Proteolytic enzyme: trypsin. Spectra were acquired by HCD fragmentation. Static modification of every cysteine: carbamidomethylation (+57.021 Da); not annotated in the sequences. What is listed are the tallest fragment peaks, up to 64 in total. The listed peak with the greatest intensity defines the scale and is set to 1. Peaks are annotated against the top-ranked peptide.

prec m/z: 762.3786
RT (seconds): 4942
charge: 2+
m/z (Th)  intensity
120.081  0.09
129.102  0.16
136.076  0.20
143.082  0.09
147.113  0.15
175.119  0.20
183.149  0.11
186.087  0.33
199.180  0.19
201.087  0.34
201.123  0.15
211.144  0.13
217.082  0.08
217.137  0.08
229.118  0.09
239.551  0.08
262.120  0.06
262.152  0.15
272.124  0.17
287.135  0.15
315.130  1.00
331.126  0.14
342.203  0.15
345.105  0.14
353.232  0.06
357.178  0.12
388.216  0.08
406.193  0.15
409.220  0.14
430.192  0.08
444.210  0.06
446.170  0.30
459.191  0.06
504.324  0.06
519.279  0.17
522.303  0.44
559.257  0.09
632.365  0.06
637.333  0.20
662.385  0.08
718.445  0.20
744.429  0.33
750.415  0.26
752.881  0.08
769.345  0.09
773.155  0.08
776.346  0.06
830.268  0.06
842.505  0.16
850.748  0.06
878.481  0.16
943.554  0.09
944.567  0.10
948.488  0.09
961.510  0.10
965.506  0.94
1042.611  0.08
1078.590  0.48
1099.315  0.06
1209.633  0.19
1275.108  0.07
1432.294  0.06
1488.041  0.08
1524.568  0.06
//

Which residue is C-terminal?
Arginine, written R.

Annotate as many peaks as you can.
175.119 y1
262.152 y2
409.220 y3
522.303 y4
637.333 y5
750.415 y6
878.481 y7
965.506 y8
1078.590 y9
1209.633 y10
186.087 b2
315.130 b3
446.170 b4
559.257 b5
948.488 y8-NH3
287.135 a3
201.087 internal AE
201.123 internal LS
229.118 internal LD
342.203 internal LDL
357.178 internal QLD
444.210 internal SQLD
120.081 F immonium

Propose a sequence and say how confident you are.
(carb)-AAEMLSQLDLFSR
How sure: confident

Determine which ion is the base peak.
The ion b3 gives the peak at m/z 315.130; it corresponds to the first 3 residues (AAE), charge 1+.